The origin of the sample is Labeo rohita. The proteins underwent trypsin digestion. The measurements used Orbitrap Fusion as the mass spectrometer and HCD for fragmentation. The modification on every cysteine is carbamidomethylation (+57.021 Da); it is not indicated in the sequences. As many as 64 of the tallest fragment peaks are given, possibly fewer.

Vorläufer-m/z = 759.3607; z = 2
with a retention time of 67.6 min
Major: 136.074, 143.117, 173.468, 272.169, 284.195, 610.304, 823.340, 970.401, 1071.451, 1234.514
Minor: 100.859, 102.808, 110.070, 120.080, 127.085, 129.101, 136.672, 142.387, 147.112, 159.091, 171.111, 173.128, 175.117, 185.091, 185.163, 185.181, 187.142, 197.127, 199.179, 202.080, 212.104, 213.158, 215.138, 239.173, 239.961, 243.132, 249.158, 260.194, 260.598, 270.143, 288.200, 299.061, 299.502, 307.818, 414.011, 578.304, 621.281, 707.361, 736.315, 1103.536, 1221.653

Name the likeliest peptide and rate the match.
- GILYTFSDTETDR: confident

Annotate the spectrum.
175.117 -> y1, 621.281 -> y5, 736.315 -> y6, 823.340 -> y7, 970.401 -> y8, 1071.451 -> y9, 1234.514 -> y10, 171.111 -> b2, 284.195 -> b3, 143.117 -> a2, 120.080 -> immonium F, 136.074 -> immonium Y